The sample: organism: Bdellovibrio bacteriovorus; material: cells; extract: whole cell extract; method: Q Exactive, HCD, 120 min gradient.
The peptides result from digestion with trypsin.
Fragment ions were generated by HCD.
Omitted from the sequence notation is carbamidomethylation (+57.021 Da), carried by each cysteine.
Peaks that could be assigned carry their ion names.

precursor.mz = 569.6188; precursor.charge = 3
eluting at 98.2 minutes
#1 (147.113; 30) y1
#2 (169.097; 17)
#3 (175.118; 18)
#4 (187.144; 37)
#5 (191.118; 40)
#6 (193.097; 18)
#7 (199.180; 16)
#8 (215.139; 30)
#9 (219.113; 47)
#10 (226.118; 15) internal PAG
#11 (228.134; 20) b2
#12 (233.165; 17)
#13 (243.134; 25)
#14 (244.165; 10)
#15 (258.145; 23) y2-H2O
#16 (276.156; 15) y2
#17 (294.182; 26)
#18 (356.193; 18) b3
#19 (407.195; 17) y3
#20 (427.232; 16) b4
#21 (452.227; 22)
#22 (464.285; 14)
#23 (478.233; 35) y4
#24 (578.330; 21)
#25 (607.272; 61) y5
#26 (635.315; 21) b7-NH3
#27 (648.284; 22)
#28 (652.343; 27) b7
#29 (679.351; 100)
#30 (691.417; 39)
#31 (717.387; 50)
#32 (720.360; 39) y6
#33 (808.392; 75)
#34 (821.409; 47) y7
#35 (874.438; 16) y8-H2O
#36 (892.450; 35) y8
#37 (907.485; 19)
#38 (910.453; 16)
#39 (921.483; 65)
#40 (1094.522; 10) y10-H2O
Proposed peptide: LNQAPAGYATIEAMEK
ID confidence: 0.99
Bonds covered: 12 of 15
From protein: Thiol:disulfide interchange protein tlpA (resA, Q6MJ38)
Taxon: Bdellovibrio bacteriovorus
Neutral mass: 1705.835 Da